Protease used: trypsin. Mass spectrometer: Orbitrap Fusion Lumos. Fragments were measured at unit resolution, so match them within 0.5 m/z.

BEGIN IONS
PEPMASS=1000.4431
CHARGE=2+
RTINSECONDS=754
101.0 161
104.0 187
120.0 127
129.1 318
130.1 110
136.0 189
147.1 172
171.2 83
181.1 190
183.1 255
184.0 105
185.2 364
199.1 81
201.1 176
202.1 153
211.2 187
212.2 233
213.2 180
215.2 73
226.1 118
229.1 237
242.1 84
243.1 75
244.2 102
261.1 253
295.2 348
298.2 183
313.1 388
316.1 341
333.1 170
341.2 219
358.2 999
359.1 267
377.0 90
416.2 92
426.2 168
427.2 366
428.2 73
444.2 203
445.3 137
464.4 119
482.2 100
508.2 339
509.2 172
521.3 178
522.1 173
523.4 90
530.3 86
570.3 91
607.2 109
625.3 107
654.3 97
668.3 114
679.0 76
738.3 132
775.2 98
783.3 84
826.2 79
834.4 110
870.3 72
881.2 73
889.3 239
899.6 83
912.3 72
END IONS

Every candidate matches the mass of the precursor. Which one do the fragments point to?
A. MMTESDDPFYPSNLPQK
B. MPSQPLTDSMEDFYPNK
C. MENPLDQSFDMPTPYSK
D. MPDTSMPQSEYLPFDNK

B - MPSQPLTDSMEDFYPNK.

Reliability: secure, 99%
Peak identities:
y1	147.1
y2	261.1
y3	358.2
y4	521.3
y5	668.3
y6	783.3
y7	912.3
b2	229.1
b3	316.1
b4	444.2
b6	654.3
b8	870.3
y1-H2O	129.1
b2-H2O	211.2
b4-H2O	426.2
b4-NH3	427.2
b7-NH3	738.3
a2	201.1
a4	416.2
F immonium	120.0
Y immonium	136.0
y3 isotope	359.1
b4-NH3 isotope	428.2